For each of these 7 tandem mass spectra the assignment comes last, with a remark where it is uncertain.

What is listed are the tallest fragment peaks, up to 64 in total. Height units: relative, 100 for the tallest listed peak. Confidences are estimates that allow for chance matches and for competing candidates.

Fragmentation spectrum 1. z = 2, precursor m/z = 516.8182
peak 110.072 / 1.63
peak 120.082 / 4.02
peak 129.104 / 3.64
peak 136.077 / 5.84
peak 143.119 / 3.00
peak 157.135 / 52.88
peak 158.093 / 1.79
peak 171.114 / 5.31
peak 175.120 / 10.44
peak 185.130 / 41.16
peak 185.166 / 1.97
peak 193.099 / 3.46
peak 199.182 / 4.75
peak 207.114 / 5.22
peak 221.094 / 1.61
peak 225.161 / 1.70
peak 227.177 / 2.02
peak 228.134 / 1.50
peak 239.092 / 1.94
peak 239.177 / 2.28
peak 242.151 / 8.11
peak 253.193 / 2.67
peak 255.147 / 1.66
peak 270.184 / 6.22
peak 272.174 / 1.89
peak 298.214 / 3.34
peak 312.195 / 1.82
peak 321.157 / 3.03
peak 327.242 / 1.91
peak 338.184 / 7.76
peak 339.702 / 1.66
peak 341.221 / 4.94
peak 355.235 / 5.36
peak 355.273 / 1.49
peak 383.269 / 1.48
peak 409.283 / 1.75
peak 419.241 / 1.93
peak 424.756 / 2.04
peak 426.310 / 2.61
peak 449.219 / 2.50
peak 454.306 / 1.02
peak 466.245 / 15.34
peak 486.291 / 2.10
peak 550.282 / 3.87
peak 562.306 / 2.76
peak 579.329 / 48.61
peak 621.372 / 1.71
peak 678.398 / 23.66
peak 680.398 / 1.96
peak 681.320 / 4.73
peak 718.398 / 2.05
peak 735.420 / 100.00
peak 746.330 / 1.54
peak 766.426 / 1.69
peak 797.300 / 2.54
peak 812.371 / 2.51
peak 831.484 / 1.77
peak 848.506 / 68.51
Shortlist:
#1 ALLGVLQYR (99%)
Error: +8.8 ppm; Organism: Homo sapiens
Peak annotations:
peak 110.072 / 1.63 = unknown
peak 120.082 / 4.02 = unknown
peak 129.104 / 3.64 = unknown
peak 136.077 / 5.84 = imm Y
peak 143.119 / 3.00 = internal-LG-CO
peak 157.135 / 52.88 = a2
peak 158.093 / 1.79 = y1-NH3
peak 171.114 / 5.31 = internal-LG
peak 175.120 / 10.44 = y1
peak 185.130 / 41.16 = b2
peak 185.166 / 1.97 = unknown
peak 193.099 / 3.46 = unknown
peak 199.182 / 4.75 = internal-LL-CO
peak 207.114 / 5.22 = unknown
peak 221.094 / 1.61 = unknown
peak 225.161 / 1.70 = unknown
peak 227.177 / 2.02 = internal-LL
peak 228.134 / 1.50 = unknown
peak 239.092 / 1.94 = unknown
peak 239.177 / 2.28 = unknown
peak 242.151 / 8.11 = internal-LQ
peak 253.193 / 2.67 = unknown
peak 255.147 / 1.66 = unknown
peak 270.184 / 6.22 = internal-LGV
peak 272.174 / 1.89 = unknown
peak 298.214 / 3.34 = b3
peak 312.195 / 1.82 = unknown
peak 321.157 / 3.03 = y2-NH3
peak 327.242 / 1.91 = a4
peak 338.184 / 7.76 = y2
peak 339.702 / 1.66 = y5²⁺
peak 341.221 / 4.94 = internal-VLQ
peak 355.235 / 5.36 = b4
peak 355.273 / 1.49 = unknown
peak 383.269 / 1.48 = internal-LLGV
peak 409.283 / 1.75 = unknown
peak 419.241 / 1.93 = unknown
peak 424.756 / 2.04 = y7²⁺
peak 426.310 / 2.61 = a5
peak 449.219 / 2.50 = y3-NH3
peak 454.306 / 1.02 = b5
peak 466.245 / 15.34 = y3
peak 486.291 / 2.10 = unknown
peak 550.282 / 3.87 = unknown
peak 562.306 / 2.76 = y4-NH3
peak 579.329 / 48.61 = y4
peak 621.372 / 1.71 = unknown
peak 678.398 / 23.66 = y5
peak 680.398 / 1.96 = unknown
peak 681.320 / 4.73 = unknown
peak 718.398 / 2.05 = y6-NH3
peak 735.420 / 100.00 = y6
peak 746.330 / 1.54 = unknown
peak 766.426 / 1.69 = unknown
peak 797.300 / 2.54 = unknown
peak 812.371 / 2.51 = unknown
peak 831.484 / 1.77 = y7-NH3
peak 848.506 / 68.51 = y7

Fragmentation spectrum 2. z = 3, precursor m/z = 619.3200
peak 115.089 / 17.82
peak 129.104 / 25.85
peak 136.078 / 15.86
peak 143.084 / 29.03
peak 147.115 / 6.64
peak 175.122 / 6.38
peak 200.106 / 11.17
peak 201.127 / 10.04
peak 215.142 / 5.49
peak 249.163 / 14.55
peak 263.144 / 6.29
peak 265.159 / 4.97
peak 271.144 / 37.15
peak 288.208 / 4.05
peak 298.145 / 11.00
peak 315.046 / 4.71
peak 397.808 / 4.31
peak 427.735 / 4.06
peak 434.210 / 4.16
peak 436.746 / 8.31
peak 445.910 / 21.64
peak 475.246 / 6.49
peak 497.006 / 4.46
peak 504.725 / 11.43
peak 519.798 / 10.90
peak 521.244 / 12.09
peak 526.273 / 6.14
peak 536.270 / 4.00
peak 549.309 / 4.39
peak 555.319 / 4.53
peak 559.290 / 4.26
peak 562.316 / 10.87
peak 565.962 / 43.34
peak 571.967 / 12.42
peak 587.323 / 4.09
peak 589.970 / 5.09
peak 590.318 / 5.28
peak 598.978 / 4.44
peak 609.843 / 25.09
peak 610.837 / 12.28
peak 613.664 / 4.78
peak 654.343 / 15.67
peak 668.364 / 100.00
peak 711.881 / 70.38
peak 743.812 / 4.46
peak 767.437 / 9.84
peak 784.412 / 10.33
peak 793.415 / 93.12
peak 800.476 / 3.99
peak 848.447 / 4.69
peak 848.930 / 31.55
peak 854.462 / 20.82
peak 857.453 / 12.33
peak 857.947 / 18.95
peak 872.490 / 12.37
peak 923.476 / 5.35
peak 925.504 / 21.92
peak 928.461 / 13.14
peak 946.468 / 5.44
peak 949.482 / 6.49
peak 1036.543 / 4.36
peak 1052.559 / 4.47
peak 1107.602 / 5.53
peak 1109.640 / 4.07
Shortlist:
#1 AAQYSPEALASIQN(+0.98)HVR (85%)
#2 AAQYSPEALASIQ(+0.98)NHVR (10%)
Too few site-determining ions to place the modification firmly.
Error: +8.5 ppm; Organism: Homo sapiens
Peak annotations (first sequence):
peak 115.089 / 17.82 = a2
peak 129.104 / 25.85 = unknown
peak 136.078 / 15.86 = imm Y
peak 143.084 / 29.03 = b2
peak 147.115 / 6.64 = unknown
peak 175.122 / 6.38 = y1
peak 200.106 / 11.17 = internal-AQ
peak 201.127 / 10.04 = internal-SI
peak 215.142 / 5.49 = unknown
peak 249.163 / 14.55 = unknown
peak 263.144 / 6.29 = unknown
peak 265.159 / 4.97 = unknown
peak 271.144 / 37.15 = b3
peak 288.208 / 4.05 = unknown
peak 298.145 / 11.00 = internal-PEA
peak 315.046 / 4.71 = unknown
peak 397.808 / 4.31 = unknown
peak 427.735 / 4.06 = y7²⁺
peak 434.210 / 4.16 = b4
peak 436.746 / 8.31 = unknown
peak 445.910 / 21.64 = unknown
peak 475.246 / 6.49 = unknown
peak 497.006 / 4.46 = unknown
peak 504.725 / 11.43 = unknown
peak 519.798 / 10.90 = y9²⁺
peak 521.244 / 12.09 = b5
peak 526.273 / 6.14 = unknown
peak 536.270 / 4.00 = unknown
peak 549.309 / 4.39 = unknown
peak 555.319 / 4.53 = y10²⁺
peak 559.290 / 4.26 = unknown
peak 562.316 / 10.87 = unknown
peak 565.962 / 43.34 = unknown
peak 571.967 / 12.42 = y15³⁺
peak 587.323 / 4.09 = unknown
peak 589.970 / 5.09 = unknown
peak 590.318 / 5.28 = unknown
peak 598.978 / 4.44 = unknown
peak 609.843 / 25.09 = unknown
peak 610.837 / 12.28 = y11-H2O²⁺
peak 613.664 / 4.78 = unknown
peak 654.343 / 15.67 = y5
peak 668.364 / 100.00 = y12²⁺
peak 711.881 / 70.38 = y13²⁺
peak 743.812 / 4.46 = unknown
peak 767.437 / 9.84 = y6
peak 784.412 / 10.33 = y14-H2O²⁺
peak 793.415 / 93.12 = y14²⁺
peak 800.476 / 3.99 = unknown
peak 848.447 / 4.69 = y15-H2O²⁺
peak 848.930 / 31.55 = y15-NH3²⁺
peak 854.462 / 20.82 = y7
peak 857.453 / 12.33 = y15²⁺
peak 857.947 / 18.95 = unknown
peak 872.490 / 12.37 = unknown
peak 923.476 / 5.35 = unknown
peak 925.504 / 21.92 = y8
peak 928.461 / 13.14 = unknown
peak 946.468 / 5.44 = unknown
peak 949.482 / 6.49 = unknown
peak 1036.543 / 4.36 = unknown
peak 1052.559 / 4.47 = unknown
peak 1107.602 / 5.53 = unknown
peak 1109.640 / 4.07 = unknown

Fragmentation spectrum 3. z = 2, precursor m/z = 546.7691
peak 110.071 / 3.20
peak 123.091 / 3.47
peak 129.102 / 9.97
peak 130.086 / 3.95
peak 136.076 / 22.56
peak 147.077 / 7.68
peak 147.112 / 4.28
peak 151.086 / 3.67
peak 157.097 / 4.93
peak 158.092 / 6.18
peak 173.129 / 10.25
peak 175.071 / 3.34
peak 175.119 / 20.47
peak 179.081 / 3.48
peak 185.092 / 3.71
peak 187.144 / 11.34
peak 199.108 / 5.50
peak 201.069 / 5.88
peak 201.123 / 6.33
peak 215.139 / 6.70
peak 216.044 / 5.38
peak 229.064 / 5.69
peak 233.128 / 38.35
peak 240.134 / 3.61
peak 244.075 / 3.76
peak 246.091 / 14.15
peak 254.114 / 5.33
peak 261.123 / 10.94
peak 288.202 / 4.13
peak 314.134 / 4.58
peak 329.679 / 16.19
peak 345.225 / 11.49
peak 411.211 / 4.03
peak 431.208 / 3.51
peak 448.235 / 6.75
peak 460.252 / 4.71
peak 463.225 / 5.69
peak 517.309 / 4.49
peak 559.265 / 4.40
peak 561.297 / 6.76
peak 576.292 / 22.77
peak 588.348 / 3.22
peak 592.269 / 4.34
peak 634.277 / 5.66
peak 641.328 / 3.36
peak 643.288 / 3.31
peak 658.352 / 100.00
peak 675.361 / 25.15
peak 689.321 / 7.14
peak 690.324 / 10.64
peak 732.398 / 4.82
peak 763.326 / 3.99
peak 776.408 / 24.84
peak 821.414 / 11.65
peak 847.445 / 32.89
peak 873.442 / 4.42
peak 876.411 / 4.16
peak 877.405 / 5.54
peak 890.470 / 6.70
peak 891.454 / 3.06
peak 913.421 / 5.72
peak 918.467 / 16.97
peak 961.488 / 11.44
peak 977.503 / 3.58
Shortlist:
#1 MNATVQC(+57.02)IR (99%)
Error: +1.9 ppm; Organism: Homo sapiens
Peak annotations:
peak 110.071 / 3.20 = unknown
peak 123.091 / 3.47 = unknown
peak 129.102 / 9.97 = unknown
peak 130.086 / 3.95 = unknown
peak 136.076 / 22.56 = unknown
peak 147.077 / 7.68 = unknown
peak 147.112 / 4.28 = unknown
peak 151.086 / 3.67 = unknown
peak 157.097 / 4.93 = unknown
peak 158.092 / 6.18 = y1-NH3
peak 173.129 / 10.25 = unknown
peak 175.071 / 3.34 = unknown
peak 175.119 / 20.47 = y1
peak 179.081 / 3.48 = unknown
peak 185.092 / 3.71 = unknown
peak 187.144 / 11.34 = unknown
peak 199.108 / 5.50 = unknown
peak 201.069 / 5.88 = unknown
peak 201.123 / 6.33 = unknown
peak 215.139 / 6.70 = unknown
peak 216.044 / 5.38 = unknown
peak 229.064 / 5.69 = b2-NH3
peak 233.128 / 38.35 = unknown
peak 240.134 / 3.61 = unknown
peak 244.075 / 3.76 = unknown
peak 246.091 / 14.15 = b2
peak 254.114 / 5.33 = unknown
peak 261.123 / 10.94 = unknown
peak 288.202 / 4.13 = y2
peak 314.134 / 4.58 = unknown
peak 329.679 / 16.19 = unknown
peak 345.225 / 11.49 = unknown
peak 411.211 / 4.03 = unknown
peak 431.208 / 3.51 = y3-NH3
peak 448.235 / 6.75 = y3
peak 460.252 / 4.71 = unknown
peak 463.225 / 5.69 = unknown
peak 517.309 / 4.49 = unknown
peak 559.265 / 4.40 = y4-NH3
peak 561.297 / 6.76 = unknown
peak 576.292 / 22.77 = y4
peak 588.348 / 3.22 = unknown
peak 592.269 / 4.34 = unknown
peak 634.277 / 5.66 = unknown
peak 641.328 / 3.36 = unknown
peak 643.288 / 3.31 = unknown
peak 658.352 / 100.00 = unknown
peak 675.361 / 25.15 = y5
peak 689.321 / 7.14 = unknown
peak 690.324 / 10.64 = unknown
peak 732.398 / 4.82 = unknown
peak 763.326 / 3.99 = unknown
peak 776.408 / 24.84 = y6
peak 821.414 / 11.65 = unknown
peak 847.445 / 32.89 = y7
peak 873.442 / 4.42 = unknown
peak 876.411 / 4.16 = unknown
peak 877.405 / 5.54 = unknown
peak 890.470 / 6.70 = unknown
peak 891.454 / 3.06 = unknown
peak 913.421 / 5.72 = unknown
peak 918.467 / 16.97 = unknown
peak 961.488 / 11.44 = y8
peak 977.503 / 3.58 = unknown

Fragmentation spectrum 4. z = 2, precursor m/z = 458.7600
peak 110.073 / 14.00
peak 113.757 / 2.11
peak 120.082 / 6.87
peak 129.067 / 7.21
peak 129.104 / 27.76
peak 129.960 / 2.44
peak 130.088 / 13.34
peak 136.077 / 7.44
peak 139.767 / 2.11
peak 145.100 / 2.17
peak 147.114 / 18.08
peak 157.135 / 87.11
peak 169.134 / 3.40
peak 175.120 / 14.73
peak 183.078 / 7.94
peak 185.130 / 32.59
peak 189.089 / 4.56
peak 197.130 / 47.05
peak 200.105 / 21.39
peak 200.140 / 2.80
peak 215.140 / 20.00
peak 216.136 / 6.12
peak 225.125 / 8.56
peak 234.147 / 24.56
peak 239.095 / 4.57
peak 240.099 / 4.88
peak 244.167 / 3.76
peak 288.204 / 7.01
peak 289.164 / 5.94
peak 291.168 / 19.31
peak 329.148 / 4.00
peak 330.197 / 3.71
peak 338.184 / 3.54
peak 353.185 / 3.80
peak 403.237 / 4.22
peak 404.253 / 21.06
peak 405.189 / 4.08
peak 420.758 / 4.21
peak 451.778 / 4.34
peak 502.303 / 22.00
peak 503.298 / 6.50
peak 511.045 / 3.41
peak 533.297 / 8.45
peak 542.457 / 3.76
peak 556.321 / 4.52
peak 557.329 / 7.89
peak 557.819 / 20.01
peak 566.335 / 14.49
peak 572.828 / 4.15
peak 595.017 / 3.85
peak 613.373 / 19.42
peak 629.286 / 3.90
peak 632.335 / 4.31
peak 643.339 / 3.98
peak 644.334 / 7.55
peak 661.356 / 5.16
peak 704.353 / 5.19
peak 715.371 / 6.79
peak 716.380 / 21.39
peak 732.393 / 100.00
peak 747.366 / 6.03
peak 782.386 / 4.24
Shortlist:
#1 AIAQELGSK (90%)
Error: +3.2 ppm; Organism: Homo sapiens
Peak annotations:
peak 110.073 / 14.00 = unknown
peak 113.757 / 2.11 = unknown
peak 120.082 / 6.87 = unknown
peak 129.067 / 7.21 = unknown
peak 129.104 / 27.76 = y1-H2O
peak 129.960 / 2.44 = unknown
peak 130.088 / 13.34 = y1-NH3
peak 136.077 / 7.44 = unknown
peak 139.767 / 2.11 = unknown
peak 145.100 / 2.17 = unknown
peak 147.114 / 18.08 = y1
peak 157.135 / 87.11 = a2
peak 169.134 / 3.40 = unknown
peak 175.120 / 14.73 = unknown
peak 183.078 / 7.94 = unknown
peak 185.130 / 32.59 = b2
peak 189.089 / 4.56 = unknown
peak 197.130 / 47.05 = unknown
peak 200.105 / 21.39 = internal-AQ
peak 200.140 / 2.80 = unknown
peak 215.140 / 20.00 = unknown
peak 216.136 / 6.12 = y2-H2O
peak 225.125 / 8.56 = unknown
peak 234.147 / 24.56 = y2
peak 239.095 / 4.57 = unknown
peak 240.099 / 4.88 = unknown
peak 244.167 / 3.76 = unknown
peak 288.204 / 7.01 = unknown
peak 289.164 / 5.94 = unknown
peak 291.168 / 19.31 = y3
peak 329.148 / 4.00 = internal-AQE
peak 330.197 / 3.71 = unknown
peak 338.184 / 3.54 = unknown
peak 353.185 / 3.80 = unknown
peak 403.237 / 4.22 = unknown
peak 404.253 / 21.06 = y4
peak 405.189 / 4.08 = unknown
peak 420.758 / 4.21 = unknown
peak 451.778 / 4.34 = unknown
peak 502.303 / 22.00 = unknown
peak 503.298 / 6.50 = unknown
peak 511.045 / 3.41 = unknown
peak 533.297 / 8.45 = y5
peak 542.457 / 3.76 = unknown
peak 556.321 / 4.52 = unknown
peak 557.329 / 7.89 = unknown
peak 557.819 / 20.01 = unknown
peak 566.335 / 14.49 = unknown
peak 572.828 / 4.15 = unknown
peak 595.017 / 3.85 = unknown
peak 613.373 / 19.42 = unknown
peak 629.286 / 3.90 = unknown
peak 632.335 / 4.31 = unknown
peak 643.339 / 3.98 = y6-H2O
peak 644.334 / 7.55 = y6-NH3
peak 661.356 / 5.16 = y6
peak 704.353 / 5.19 = unknown
peak 715.371 / 6.79 = y7-NH3
peak 716.380 / 21.39 = unknown
peak 732.393 / 100.00 = y7
peak 747.366 / 6.03 = unknown
peak 782.386 / 4.24 = unknown

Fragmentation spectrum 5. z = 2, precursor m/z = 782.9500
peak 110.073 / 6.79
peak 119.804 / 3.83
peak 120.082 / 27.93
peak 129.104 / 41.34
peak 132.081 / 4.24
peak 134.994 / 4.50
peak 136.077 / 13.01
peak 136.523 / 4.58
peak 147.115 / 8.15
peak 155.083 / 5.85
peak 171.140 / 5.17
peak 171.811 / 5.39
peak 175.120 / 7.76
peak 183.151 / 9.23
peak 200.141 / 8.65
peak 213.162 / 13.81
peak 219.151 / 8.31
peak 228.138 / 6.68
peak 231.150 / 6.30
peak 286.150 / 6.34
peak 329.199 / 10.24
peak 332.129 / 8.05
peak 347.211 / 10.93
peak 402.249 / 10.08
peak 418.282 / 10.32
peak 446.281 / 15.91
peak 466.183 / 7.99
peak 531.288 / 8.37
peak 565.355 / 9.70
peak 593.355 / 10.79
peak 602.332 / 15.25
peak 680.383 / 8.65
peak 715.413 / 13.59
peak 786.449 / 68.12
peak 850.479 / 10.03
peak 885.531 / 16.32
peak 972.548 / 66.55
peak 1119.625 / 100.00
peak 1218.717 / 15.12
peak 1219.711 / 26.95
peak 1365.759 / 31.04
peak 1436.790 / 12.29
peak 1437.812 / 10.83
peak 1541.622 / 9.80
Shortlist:
#1 KAFVFSVALAEINR (99%)
Error: +5.2 ppm; Organism: Homo sapiens
Peak annotations:
peak 110.073 / 6.79 = unknown
peak 119.804 / 3.83 = unknown
peak 120.082 / 27.93 = imm F
peak 129.104 / 41.34 = unknown
peak 132.081 / 4.24 = unknown
peak 134.994 / 4.50 = unknown
peak 136.077 / 13.01 = unknown
peak 136.523 / 4.58 = unknown
peak 147.115 / 8.15 = unknown
peak 155.083 / 5.85 = unknown
peak 171.140 / 5.17 = unknown
peak 171.811 / 5.39 = unknown
peak 175.120 / 7.76 = y1
peak 183.151 / 9.23 = unknown
peak 200.141 / 8.65 = b2
peak 213.162 / 13.81 = unknown
peak 219.151 / 8.31 = unknown
peak 228.138 / 6.68 = internal-IN
peak 231.150 / 6.30 = unknown
peak 286.150 / 6.34 = unknown
peak 329.199 / 10.24 = b3-H2O
peak 332.129 / 8.05 = unknown
peak 347.211 / 10.93 = b3
peak 402.249 / 10.08 = y3
peak 418.282 / 10.32 = a4
peak 446.281 / 15.91 = b4
peak 466.183 / 7.99 = unknown
peak 531.288 / 8.37 = y4
peak 565.355 / 9.70 = a5
peak 593.355 / 10.79 = b5
peak 602.332 / 15.25 = y5
peak 680.383 / 8.65 = b6
peak 715.413 / 13.59 = y6
peak 786.449 / 68.12 = y7
peak 850.479 / 10.03 = b8
peak 885.531 / 16.32 = y8
peak 972.548 / 66.55 = y9
peak 1119.625 / 100.00 = y10
peak 1218.717 / 15.12 = y11
peak 1219.711 / 26.95 = unknown
peak 1365.759 / 31.04 = y12
peak 1436.790 / 12.29 = y13
peak 1437.812 / 10.83 = unknown
peak 1541.622 / 9.80 = unknown

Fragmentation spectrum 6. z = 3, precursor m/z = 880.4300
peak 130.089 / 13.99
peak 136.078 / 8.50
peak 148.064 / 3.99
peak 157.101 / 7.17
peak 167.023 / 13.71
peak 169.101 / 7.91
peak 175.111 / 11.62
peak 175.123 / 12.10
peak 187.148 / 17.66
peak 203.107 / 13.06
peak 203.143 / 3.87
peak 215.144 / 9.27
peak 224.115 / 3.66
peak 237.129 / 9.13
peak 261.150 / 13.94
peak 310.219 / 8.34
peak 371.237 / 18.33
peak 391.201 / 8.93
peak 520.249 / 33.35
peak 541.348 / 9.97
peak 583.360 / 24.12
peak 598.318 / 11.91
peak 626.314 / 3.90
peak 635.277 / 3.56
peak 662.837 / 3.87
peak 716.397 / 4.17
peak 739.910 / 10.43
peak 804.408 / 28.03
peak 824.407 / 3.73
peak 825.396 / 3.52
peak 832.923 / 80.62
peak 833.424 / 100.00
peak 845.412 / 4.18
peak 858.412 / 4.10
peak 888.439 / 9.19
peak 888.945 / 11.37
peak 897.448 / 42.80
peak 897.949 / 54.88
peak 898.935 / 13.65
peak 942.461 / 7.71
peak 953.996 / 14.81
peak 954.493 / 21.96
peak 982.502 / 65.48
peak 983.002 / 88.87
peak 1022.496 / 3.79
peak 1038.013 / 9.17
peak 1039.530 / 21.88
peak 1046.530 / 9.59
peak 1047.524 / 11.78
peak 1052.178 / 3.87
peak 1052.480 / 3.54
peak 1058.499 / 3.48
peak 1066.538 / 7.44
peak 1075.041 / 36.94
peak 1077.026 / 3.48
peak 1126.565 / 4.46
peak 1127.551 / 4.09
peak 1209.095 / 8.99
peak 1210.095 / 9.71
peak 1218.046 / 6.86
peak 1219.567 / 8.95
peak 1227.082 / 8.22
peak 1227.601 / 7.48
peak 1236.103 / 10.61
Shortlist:
#1 KTTC(+57.02)GQGLEGPWERPPPLDESER (90%)
Error: +8.9 ppm; Organism: Homo sapiens
Peak annotations:
peak 130.089 / 13.99 = unknown
peak 136.078 / 8.50 = unknown
peak 148.064 / 3.99 = unknown
peak 157.101 / 7.17 = b3-H2O²⁺
peak 167.023 / 13.71 = unknown
peak 169.101 / 7.91 = unknown
peak 175.111 / 11.62 = unknown
peak 175.123 / 12.10 = y1
peak 187.148 / 17.66 = unknown
peak 203.107 / 13.06 = unknown
peak 203.143 / 3.87 = unknown
peak 215.144 / 9.27 = unknown
peak 224.115 / 3.66 = unknown
peak 237.129 / 9.13 = unknown
peak 261.150 / 13.94 = unknown
peak 310.219 / 8.34 = unknown
peak 371.237 / 18.33 = unknown
peak 391.201 / 8.93 = y3
peak 520.249 / 33.35 = y4
peak 541.348 / 9.97 = unknown
peak 583.360 / 24.12 = unknown
peak 598.318 / 11.91 = y10²⁺
peak 626.314 / 3.90 = unknown
peak 635.277 / 3.56 = y5
peak 662.837 / 3.87 = y11²⁺
peak 716.397 / 4.17 = unknown
peak 739.910 / 10.43 = unknown
peak 804.408 / 28.03 = y13²⁺
peak 824.407 / 3.73 = y14-NH3²⁺
peak 825.396 / 3.52 = unknown
peak 832.923 / 80.62 = y14²⁺
peak 833.424 / 100.00 = y14²⁺ isotope
peak 845.412 / 4.18 = y7
peak 858.412 / 4.10 = unknown
peak 888.439 / 9.19 = y15-H2O²⁺
peak 888.945 / 11.37 = b16-H2O²⁺
peak 897.448 / 42.80 = y15²⁺
peak 897.949 / 54.88 = b16²⁺
peak 898.935 / 13.65 = unknown
peak 942.461 / 7.71 = y8
peak 953.996 / 14.81 = y16²⁺
peak 954.493 / 21.96 = y16²⁺ isotope
peak 982.502 / 65.48 = y17²⁺
peak 983.002 / 88.87 = y17²⁺ isotope
peak 1022.496 / 3.79 = y9-NH3
peak 1038.013 / 9.17 = y18-NH3²⁺
peak 1039.530 / 21.88 = y9
peak 1046.530 / 9.59 = y18²⁺
peak 1047.524 / 11.78 = unknown
peak 1052.178 / 3.87 = unknown
peak 1052.480 / 3.54 = unknown
peak 1058.499 / 3.48 = unknown
peak 1066.538 / 7.44 = y19-NH3²⁺
peak 1075.041 / 36.94 = y19²⁺
peak 1077.026 / 3.48 = unknown
peak 1126.565 / 4.46 = unknown
peak 1127.551 / 4.09 = unknown
peak 1209.095 / 8.99 = unknown
peak 1210.095 / 9.71 = unknown
peak 1218.046 / 6.86 = unknown
peak 1219.567 / 8.95 = unknown
peak 1227.082 / 8.22 = unknown
peak 1227.601 / 7.48 = unknown
peak 1236.103 / 10.61 = unknown

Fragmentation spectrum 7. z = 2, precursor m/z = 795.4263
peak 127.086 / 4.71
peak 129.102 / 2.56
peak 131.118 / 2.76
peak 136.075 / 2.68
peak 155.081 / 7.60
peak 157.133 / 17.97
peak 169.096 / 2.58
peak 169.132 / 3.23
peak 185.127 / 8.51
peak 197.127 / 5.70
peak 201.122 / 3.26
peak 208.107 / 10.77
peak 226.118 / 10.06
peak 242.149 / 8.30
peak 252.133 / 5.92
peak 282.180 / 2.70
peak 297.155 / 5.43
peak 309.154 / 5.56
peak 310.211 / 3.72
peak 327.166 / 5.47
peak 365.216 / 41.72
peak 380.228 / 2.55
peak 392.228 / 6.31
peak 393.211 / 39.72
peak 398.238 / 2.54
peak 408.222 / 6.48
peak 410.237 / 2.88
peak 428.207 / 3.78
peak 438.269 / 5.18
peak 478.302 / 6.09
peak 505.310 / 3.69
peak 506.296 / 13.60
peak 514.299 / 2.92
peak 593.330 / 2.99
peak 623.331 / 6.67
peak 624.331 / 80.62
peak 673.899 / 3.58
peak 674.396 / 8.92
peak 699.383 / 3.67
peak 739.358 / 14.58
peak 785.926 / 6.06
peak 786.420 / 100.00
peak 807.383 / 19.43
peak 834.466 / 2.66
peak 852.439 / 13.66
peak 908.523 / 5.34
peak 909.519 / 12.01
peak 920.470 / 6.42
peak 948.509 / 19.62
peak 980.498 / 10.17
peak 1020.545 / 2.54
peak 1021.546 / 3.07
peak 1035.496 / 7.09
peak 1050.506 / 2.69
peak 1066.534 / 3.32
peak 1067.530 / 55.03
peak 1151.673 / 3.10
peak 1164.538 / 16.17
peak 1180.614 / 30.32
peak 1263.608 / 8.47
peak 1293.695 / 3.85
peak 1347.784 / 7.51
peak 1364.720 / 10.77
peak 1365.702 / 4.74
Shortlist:
#1 KPALLSQ(+0.98)IDAEFEK (35%)
#2 KPALLSQIDAEFEK picked at isotope +1 (20%)
#3 other (45%)
The 1 Da shift has two readings: isotope or deamidation.
Peak annotations (first sequence):
peak 127.086 / 4.71 = unknown
peak 129.102 / 2.56 = y1-H2O
peak 131.118 / 2.76 = unknown
peak 136.075 / 2.68 = unknown
peak 155.081 / 7.60 = unknown
peak 157.133 / 17.97 = unknown
peak 169.096 / 2.58 = unknown
peak 169.132 / 3.23 = unknown
peak 185.127 / 8.51 = unknown
peak 197.127 / 5.70 = unknown
peak 201.122 / 3.26 = unknown
peak 208.107 / 10.77 = unknown
peak 226.118 / 10.06 = unknown
peak 242.149 / 8.30 = unknown
peak 252.133 / 5.92 = unknown
peak 282.180 / 2.70 = unknown
peak 297.155 / 5.43 = unknown
peak 309.154 / 5.56 = unknown
peak 310.211 / 3.72 = unknown
peak 327.166 / 5.47 = unknown
peak 365.216 / 41.72 = unknown
peak 380.228 / 2.55 = unknown
peak 392.228 / 6.31 = unknown
peak 393.211 / 39.72 = unknown
peak 398.238 / 2.54 = unknown
peak 408.222 / 6.48 = unknown
peak 410.237 / 2.88 = unknown
peak 428.207 / 3.78 = unknown
peak 438.269 / 5.18 = unknown
peak 478.302 / 6.09 = unknown
peak 505.310 / 3.69 = unknown
peak 506.296 / 13.60 = unknown
peak 514.299 / 2.92 = unknown
peak 593.330 / 2.99 = unknown
peak 623.331 / 6.67 = unknown
peak 624.331 / 80.62 = unknown
peak 673.899 / 3.58 = unknown
peak 674.396 / 8.92 = unknown
peak 699.383 / 3.67 = unknown
peak 739.358 / 14.58 = unknown
peak 785.926 / 6.06 = unknown
peak 786.420 / 100.00 = p-H2O²⁺
peak 807.383 / 19.43 = unknown
peak 834.466 / 2.66 = unknown
peak 852.439 / 13.66 = unknown
peak 908.523 / 5.34 = unknown
peak 909.519 / 12.01 = unknown
peak 920.470 / 6.42 = unknown
peak 948.509 / 19.62 = unknown
peak 980.498 / 10.17 = unknown
peak 1020.545 / 2.54 = unknown
peak 1021.546 / 3.07 = b10-NH3
peak 1035.496 / 7.09 = unknown
peak 1050.506 / 2.69 = unknown
peak 1066.534 / 3.32 = unknown
peak 1067.530 / 55.03 = unknown
peak 1151.673 / 3.10 = unknown
peak 1164.538 / 16.17 = unknown
peak 1180.614 / 30.32 = unknown
peak 1263.608 / 8.47 = unknown
peak 1293.695 / 3.85 = unknown
peak 1347.784 / 7.51 = unknown
peak 1364.720 / 10.77 = y12
peak 1365.702 / 4.74 = unknown

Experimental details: The sample is from Homo sapiens. Fragmentation technique: HCD.